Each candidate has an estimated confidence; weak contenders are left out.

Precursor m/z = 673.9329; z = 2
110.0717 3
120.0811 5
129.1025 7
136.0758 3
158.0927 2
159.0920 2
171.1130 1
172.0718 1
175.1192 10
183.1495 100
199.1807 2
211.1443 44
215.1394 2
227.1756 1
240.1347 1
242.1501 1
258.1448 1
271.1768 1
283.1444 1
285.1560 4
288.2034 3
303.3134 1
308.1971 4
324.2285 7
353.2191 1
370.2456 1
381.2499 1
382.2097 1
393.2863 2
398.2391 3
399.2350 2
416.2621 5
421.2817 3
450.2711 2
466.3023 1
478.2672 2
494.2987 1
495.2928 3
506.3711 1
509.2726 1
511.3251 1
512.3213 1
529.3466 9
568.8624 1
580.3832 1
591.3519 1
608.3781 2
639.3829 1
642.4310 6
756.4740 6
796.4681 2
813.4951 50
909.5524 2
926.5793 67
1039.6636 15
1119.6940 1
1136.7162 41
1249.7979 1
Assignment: PLPILGNLLQLR
Confidence: 80%
Other possibilities: PLPLLGNLLQLR (prob. 15%)
The sequence fits with Ile and with Leu.
Observed mass: 1345.851 Da
What each peak is (first sequence): y1-NH3 158.0927; internal LG 171.1130; internal GN 172.0718; y1 175.1192; a2 183.1495; internal IL-CO 199.1807; b2 211.1443; internal IL 227.1756; internal LQ 242.1501; y2-NH3 271.1768; internal LGN 285.1560; y2 288.2034; b3 308.1971; internal LPI 324.2285; internal PILG 381.2499; a4 393.2863; internal ILGN 398.2391; y3-NH3 399.2350; y3 416.2621; b4 421.2817; internal PILGN 495.2928; y4-NH3 512.3213; y4 529.3466; y10++ 568.8624; internal PILGNL 608.3781; y5 642.4310; y6 756.4740; y7-NH3 796.4681; y7 813.4951; y8-NH3 909.5524; y8 926.5793; y9 1039.6636; y10-NH3 1119.6940; y10 1136.7162; y11 1249.7979

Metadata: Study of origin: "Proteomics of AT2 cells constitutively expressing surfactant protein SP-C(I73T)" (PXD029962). Species sampled: Mus musculus. Sample conditions: strain: C57BL/6J; material: isolated lung alveolar type 2 cells; genotype: Sftpc I73T knock-in (I73T/CreERT). Digestion protease: trypsin. MS2 spectra: HCD, acquired on Q Exactive HF.